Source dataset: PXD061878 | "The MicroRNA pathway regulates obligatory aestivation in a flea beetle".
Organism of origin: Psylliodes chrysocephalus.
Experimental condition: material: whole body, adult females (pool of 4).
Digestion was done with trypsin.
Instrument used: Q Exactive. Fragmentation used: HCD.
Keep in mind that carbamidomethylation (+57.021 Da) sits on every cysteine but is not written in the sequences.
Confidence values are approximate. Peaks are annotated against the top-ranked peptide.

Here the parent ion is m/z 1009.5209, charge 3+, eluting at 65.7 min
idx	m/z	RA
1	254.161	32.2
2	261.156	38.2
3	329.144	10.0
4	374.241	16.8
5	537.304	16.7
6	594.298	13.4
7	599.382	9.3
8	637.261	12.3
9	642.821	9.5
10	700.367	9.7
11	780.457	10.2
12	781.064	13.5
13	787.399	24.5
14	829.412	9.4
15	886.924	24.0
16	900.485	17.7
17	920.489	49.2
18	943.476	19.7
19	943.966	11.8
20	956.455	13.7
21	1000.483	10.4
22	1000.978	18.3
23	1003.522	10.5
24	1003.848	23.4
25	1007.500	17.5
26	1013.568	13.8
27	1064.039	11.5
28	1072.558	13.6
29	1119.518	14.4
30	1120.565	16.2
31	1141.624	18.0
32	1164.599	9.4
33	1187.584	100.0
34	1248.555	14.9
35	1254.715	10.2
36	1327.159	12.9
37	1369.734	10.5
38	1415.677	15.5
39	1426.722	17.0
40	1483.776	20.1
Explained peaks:
ion	m/z
y2 +NK	261.16
y3 +I	374.24
y4 +Y	537.30
y5 +Y	700.37
y6 +S	787.40
y7 +L	900.49
y8 +L	1013.57
y9 +Q	1141.62
y10 +I	1254.72
y11 +D	1369.73
y12 +N	1483.78
y15 2+ +PMK	920.49
b2 +RP	254.16
b6	780.46
b8 +YE	1072.56
b9 +D	1187.58
b9 2+	594.30
b10 2+ +P	642.82
b11 +M	1415.68
b13 2+ +KN	829.41
b14 2+ +D	886.92
b15 2+ +I	943.48
b16 2+ +Q	1007.50
b17 2+ +L	1064.04
b21 2+	1327.16
y23-H2O 2+	1426.72
precursor-H2O 3+	1003.52
precursor-NH3 3+	1003.85
Possible sequences:
1. RPHLYLYEDPMKNDIQLLSYYINK - high
PTMs: none; Formula: C140H212N34O39S; Theoretical neutral mass: 3025.5372 Da; Matched intensity: 79%; Source protein: Uncharacterized protein (PSYICH_LOCUS8518, A0A9P0GG61); Protein positions: 396-419; Protein's organism: Psylliodes chrysocephalus; Neutral mass: 3025.541 Da